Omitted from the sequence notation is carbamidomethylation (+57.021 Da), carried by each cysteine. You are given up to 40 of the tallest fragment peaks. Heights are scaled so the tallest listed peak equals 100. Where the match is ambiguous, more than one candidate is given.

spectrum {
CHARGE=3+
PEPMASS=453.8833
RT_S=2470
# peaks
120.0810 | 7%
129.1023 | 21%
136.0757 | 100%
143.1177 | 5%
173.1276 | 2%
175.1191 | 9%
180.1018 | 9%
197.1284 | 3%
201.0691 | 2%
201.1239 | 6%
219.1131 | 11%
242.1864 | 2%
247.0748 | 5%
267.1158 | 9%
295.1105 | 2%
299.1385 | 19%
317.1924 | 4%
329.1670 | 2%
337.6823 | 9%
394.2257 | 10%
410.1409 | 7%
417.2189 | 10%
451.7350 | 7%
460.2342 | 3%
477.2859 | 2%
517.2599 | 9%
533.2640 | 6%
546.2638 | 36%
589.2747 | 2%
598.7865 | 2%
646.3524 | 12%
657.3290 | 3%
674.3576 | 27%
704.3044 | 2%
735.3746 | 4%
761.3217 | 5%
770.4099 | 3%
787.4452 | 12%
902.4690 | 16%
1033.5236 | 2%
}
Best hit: YYMDLKENQR, secure, 99%
Modifications: none | Molecular formula: C59H90N16O19S | Monoisotopic mass: 1358.6289 Da | Matched intensity: 74% | Bond coverage: 8 of 9 | Source protein: Transcriptional activator protein Pur-alpha (Pura, P42669) | Position in protein: 154-163 | Species: Mus musculus | Order taken from the database: N8-Q9
Annotated peaks: [(136.0757, "imm Y"), (546.2638, "y4"), (674.3576, "y5"), (299.1385, "a2"), (902.4690, "y7"), (787.4452, "y6"), (417.2189, "y3"), (394.2257, "y6(2+)"), (175.1191, "y1"), (267.1158, "int. YM-CO"), (337.6823, "y5(2+)"), (517.2599, "y8(2+)"), (410.1409, "int. YMD"), (451.7350, "y7(2+)"), (247.0748, "int. MD"), (770.4099, "y6-NH3"), (657.3290, "y5-NH3"), (1033.5236, "y8"), (242.1864, "int. LK"), (598.7865, "y9(2+)"), (329.1670, "y5-NH3(2+)"), (295.1105, "int. YM")]

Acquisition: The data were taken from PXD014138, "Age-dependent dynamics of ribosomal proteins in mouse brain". Taxonomy: Mus musculus. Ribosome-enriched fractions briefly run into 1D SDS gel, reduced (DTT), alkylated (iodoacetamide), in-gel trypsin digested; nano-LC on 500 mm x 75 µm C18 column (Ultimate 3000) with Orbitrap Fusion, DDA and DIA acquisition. The sample: strain: CD-1 IGS. enzyme=trypsin. The measurements were made on Orbitrap Fusion.